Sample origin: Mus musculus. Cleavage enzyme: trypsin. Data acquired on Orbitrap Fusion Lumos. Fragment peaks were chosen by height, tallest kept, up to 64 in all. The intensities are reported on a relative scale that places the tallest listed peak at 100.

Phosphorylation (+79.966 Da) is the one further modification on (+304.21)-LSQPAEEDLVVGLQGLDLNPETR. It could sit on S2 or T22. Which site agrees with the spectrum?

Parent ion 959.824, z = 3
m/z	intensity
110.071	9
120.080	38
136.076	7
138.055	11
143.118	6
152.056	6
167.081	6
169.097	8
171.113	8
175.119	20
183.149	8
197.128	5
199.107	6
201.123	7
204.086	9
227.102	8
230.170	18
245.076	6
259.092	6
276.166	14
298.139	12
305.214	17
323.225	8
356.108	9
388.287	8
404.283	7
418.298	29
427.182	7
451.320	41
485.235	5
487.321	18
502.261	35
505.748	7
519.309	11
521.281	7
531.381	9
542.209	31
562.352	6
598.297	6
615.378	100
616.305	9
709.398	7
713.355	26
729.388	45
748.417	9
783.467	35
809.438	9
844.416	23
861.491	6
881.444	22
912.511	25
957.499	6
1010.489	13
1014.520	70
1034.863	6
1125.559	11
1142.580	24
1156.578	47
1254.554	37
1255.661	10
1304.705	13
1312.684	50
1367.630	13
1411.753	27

Position of the modification: S2. Written out: (+304.21)-LS(+79.97)QPAEEDLVVGLQGLDLNPETR. S2, not T22, is consistent with y6 at 729.388, y9 at 1014.520 and y12 at 1312.684.

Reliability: firm, 99%
Assignments:
mz,ion
175.119,y1
276.166,y2
502.261,y4
616.305,y5
729.388,y6
844.416,y7
957.499,y8
1014.520,y9
1142.580,y10
1255.661,y11
1312.684,y12
1411.753,y13
418.298,b1
713.355,b3
881.444,b5
1010.489,b6
1254.554,b8
1367.630,b9
485.235,y4-NH3
598.297,y5-H2O
1125.559,y10-NH3
487.321,b2-H3PO4
615.378,b3-H3PO4
783.467,b5-H3PO4
912.511,b6-H3PO4
1156.578,b8-H3PO4
143.118,internal GL-CO
169.097,internal PA
171.113,internal GL
199.107,internal PE-CO
227.102,internal PE
245.076,internal ED
259.092,internal EE
298.139,internal PAE
427.182,internal PAEE
542.209,internal PAEED
305.214,tag ion